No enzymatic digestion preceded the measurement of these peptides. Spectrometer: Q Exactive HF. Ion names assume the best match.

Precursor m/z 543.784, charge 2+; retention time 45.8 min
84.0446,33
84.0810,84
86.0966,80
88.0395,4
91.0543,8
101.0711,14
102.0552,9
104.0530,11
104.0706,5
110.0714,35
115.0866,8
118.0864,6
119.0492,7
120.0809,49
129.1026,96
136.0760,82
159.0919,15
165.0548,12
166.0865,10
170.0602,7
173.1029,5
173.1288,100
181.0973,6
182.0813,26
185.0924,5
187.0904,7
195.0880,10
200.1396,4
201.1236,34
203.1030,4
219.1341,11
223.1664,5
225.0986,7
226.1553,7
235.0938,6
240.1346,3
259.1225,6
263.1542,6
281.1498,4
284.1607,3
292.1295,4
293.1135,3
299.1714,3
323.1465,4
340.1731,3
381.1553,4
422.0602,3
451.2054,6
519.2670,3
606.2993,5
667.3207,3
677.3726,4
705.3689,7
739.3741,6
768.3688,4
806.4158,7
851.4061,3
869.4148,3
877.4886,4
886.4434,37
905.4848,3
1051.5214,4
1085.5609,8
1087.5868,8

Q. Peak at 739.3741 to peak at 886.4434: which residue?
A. The spacing comes out at 147.0693. That corresponds to phenylalanine (F), residue mass 147.0684.

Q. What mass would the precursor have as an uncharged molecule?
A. In daltons, 1085.553, from (m/z − 1.00728) × 2.

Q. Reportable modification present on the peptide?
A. No modifications to list.

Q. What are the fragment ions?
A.
m/z 182.0813: y1 +Y
m/z 281.1498: y2 +V
m/z 739.3741: y6
m/z 886.4434: y7 +F
m/z 201.1236: b2 +TV
m/z 806.4158: b7
m/z 905.4848: b8 +V
m/z 869.4148: y7-NH3
m/z 173.1288: a2
m/z 877.4886: a8
m/z 84.0446: immonium Q-NH3
m/z 101.0711: immonium Q
m/z 120.0809: immonium F
m/z 136.0760: immonium Y

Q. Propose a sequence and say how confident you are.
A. TVFSRSQVY
Match confidence: very strong

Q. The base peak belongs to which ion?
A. Peak m/z 173.1288 -> a2: the first 2 residues (TV), charge 1+, minus CO.

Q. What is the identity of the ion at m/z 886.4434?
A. m/z 886.4434 is identified as y7, representing the last 7 residues (FSRSQVY), charge 1+.

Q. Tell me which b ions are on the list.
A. b2, b7 and b8.

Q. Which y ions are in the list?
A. y1, y2, y6 and y7.